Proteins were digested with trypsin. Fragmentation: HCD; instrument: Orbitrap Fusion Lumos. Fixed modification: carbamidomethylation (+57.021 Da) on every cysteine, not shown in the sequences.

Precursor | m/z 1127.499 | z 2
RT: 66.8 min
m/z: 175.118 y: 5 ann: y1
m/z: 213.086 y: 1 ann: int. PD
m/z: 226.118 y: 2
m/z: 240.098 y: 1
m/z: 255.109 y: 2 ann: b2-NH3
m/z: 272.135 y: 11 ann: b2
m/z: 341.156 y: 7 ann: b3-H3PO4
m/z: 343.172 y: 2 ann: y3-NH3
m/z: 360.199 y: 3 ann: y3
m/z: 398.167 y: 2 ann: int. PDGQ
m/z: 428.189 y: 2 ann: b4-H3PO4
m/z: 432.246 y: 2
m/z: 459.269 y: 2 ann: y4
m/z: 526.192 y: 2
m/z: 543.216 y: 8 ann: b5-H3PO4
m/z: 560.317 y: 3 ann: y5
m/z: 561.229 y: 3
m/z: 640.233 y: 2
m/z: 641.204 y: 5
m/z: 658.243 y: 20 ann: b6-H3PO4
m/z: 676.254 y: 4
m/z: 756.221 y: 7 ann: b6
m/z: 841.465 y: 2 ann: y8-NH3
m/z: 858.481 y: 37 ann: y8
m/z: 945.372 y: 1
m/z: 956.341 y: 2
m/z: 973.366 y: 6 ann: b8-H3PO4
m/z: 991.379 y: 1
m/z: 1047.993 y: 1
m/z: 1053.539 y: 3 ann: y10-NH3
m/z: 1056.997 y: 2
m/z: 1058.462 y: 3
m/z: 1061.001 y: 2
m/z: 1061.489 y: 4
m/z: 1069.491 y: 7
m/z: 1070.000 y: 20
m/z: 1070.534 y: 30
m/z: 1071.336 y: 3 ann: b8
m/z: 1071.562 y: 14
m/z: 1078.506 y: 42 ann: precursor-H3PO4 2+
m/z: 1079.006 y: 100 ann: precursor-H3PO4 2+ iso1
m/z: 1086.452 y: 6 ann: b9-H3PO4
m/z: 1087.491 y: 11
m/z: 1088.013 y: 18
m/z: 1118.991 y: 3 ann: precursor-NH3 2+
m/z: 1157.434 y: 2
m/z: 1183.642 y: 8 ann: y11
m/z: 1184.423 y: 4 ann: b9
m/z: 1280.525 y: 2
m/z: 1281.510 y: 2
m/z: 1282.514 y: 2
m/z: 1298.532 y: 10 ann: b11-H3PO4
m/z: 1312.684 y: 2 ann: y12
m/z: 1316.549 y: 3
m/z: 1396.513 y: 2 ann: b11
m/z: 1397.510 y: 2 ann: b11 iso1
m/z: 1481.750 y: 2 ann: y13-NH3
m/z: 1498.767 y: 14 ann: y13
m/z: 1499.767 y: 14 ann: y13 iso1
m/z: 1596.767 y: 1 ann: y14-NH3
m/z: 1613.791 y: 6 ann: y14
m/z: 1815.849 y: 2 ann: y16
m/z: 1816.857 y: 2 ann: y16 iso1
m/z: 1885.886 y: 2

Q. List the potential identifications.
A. RDS(ph)SDDWEIPDGQITVGQR - 98%